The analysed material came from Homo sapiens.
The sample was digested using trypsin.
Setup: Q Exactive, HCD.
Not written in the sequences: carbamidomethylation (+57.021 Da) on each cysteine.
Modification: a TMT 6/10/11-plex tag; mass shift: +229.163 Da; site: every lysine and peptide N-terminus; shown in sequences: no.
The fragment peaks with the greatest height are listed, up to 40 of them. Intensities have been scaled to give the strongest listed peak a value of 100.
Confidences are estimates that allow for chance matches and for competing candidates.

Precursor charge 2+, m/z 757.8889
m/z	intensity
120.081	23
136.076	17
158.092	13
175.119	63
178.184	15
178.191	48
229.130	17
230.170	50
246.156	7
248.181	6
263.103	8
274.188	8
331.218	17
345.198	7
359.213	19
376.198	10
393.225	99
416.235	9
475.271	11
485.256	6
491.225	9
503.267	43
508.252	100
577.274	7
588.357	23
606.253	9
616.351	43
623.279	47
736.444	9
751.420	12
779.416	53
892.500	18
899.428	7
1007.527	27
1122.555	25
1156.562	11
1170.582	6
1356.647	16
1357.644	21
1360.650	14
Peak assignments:
m/z 175.119: y1 +R
m/z 246.156: y2 +A
m/z 393.225: y3 +F
m/z 508.252: y4 +D
m/z 623.279: y5 +N[Deamidated]
m/z 899.428: y7 +YL
m/z 1156.562: y10 +GSI
m/z 359.213: b1 +E
m/z 416.235: b2 +G
m/z 503.267: b3 +S
m/z 616.351: b4 +I
m/z 779.416: b5 +Y
m/z 892.500: b6 +L
m/z 1007.527: b7 +N[Deamidated]
m/z 1122.555: b8 +D
m/z 158.092: y1-NH3
m/z 229.130: y2-NH3
m/z 376.198: y3-NH3
m/z 491.225: y4-NH3
m/z 606.253: y5-NH3
m/z 485.256: b3-H2O
m/z 331.218: a1
m/z 475.271: a3
m/z 588.357: a4
m/z 751.420: a5
m/z 263.103: int. DF
m/z 120.081: imm(F)
m/z 136.076: imm(Y)
m/z 230.170: tag ion
Possible identities:
  EGSIYLN[Deamidated]DFAR, 0.99
Modifications: deamidation on N7
Monoisotopic mass: 1513.7616 Da
Mass error: +1.1 ppm
Cleavages seen: 10 of 10
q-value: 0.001
Source protein: Stabilin-1 (STAB1, Q9NY15)
Residues: 1678-1688
Residues the ladder does not order: none